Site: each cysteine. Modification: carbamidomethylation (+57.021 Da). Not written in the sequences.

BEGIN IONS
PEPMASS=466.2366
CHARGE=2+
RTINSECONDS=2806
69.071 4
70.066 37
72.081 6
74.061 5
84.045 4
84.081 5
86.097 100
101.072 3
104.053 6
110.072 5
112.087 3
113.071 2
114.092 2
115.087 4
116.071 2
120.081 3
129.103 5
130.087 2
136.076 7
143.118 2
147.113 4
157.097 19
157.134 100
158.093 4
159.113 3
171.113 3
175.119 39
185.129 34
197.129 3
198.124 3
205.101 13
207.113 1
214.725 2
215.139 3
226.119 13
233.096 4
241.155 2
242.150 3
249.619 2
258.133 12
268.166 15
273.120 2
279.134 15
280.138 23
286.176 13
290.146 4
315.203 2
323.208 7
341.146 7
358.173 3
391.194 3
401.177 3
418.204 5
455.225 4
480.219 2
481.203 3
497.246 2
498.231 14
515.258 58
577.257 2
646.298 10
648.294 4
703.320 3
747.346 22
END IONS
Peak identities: 70.07 -> imm. P; 74.06 -> imm. T; 84.05 -> imm. Q-NH3; 86.10 -> imm. L/I; 101.07 -> imm. Q; 104.05 -> imm. M; 112.09 -> imm. R-NH3; 157.13 -> a2; 158.09 -> y1-NH3; 175.12 -> y1; 185.13 -> b2; 197.13 -> internal-IT-H2O; 198.12 -> internal-PQ-CO; 205.10 -> internal-TM-CO; 215.14 -> internal-IT; 226.12 -> internal-PQ; 233.10 -> internal-TM; 249.62 -> y4-NH3++; 258.13 -> y4++; 268.17 -> b3-H2O; 273.12 -> y2-NH3; 286.18 -> b3; 290.15 -> y2; 341.15 -> internal-PQD; 401.18 -> y3-NH3; 418.20 -> y3; 497.25 -> y4-H2O; 498.23 -> y4-NH3; 515.26 -> y4; 646.30 -> y5; 747.35 -> y6
Hits: {"AITMPQDR": "very strong, 99%"}
Modifications: none | Elemental formula: C38H66N12O13S | Precursor mass error: -0.7 ppm | Matched intensity: 78% | From protein: Tryptophan--tRNA ligase (trpS, P67592) | Neutral mass: 930.459 Da | Specificity: one end was not made by the enzyme | Order not shown by the fragments: A1-I2

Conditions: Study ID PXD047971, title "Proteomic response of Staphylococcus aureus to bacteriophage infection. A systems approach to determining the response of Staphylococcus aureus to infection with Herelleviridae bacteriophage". Sample organism: Staphylococcus aureus. The sample: strain: SA191REV (sequence type 239); material: cells; medium: LB. The peptides result from digestion with trypsin. The measurements were made on Q Exactive HF.